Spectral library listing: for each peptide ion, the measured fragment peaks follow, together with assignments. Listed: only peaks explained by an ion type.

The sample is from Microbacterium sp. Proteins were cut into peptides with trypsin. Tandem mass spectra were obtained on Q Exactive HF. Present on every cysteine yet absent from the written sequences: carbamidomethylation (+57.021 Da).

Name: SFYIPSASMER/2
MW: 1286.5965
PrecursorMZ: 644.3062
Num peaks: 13
120.0813 40 imm. F
136.0758 889 imm. Y
175.1189 136 y1
207.1126 365 a2
235.1075 490 b2
249.1597 118 internal YI-CO
277.1550 24 internal YI
398.1718 350 b3
680.3043 75 y6
759.3484 32 y7-H2O
777.3570 999 y7
890.4402 83 y8
1053.5057 106 y9
Assignment confidence: firm